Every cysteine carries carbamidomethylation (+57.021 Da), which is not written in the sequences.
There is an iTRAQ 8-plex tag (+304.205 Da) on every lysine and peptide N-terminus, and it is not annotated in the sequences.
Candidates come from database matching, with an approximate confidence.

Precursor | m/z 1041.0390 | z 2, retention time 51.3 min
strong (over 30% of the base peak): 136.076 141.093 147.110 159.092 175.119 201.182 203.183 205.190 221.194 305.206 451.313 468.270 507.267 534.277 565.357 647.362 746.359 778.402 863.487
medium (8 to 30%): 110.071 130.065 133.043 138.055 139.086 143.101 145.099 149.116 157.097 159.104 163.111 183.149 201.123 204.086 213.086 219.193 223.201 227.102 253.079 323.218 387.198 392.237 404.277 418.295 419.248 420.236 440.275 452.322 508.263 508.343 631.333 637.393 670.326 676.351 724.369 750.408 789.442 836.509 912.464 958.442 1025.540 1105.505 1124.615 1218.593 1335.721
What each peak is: 451.313 [y1 +K]; 637.393 [y2 +W]; 863.487 [y4 +PE]; 1335.721 [y8]; 468.270 [b1 +Y]; 631.333 [b2 +Y]; 746.359 [b3 +D]; 958.442 [b5 +PD]; 1105.505 [b6 +F]; 1218.593 [b7 +I]; 440.275 [a1]; 136.076 [immonium Y]; 159.092 [immonium W]
Likeliest peptide: YYDPDFIPEWK (confidence 0.99)
Elemental formula: C87[13C]14H141N19[15N]2O26 | Mass error: -6.4 ppm | Share of listed intensity explained: 30% | Backbone bonds with an ion: 8 of 10 | Protein match: Protein mesh (C7M84_003489, A0A423TMW9) | Taxon: Penaeus vannamei | Peptide ends: one end was not made by the enzyme

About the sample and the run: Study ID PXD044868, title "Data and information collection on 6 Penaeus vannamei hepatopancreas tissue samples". This sample is of Penaeus vannamei origin. Digest: trypsin. Mass spectrometer used: Q Exactive HF.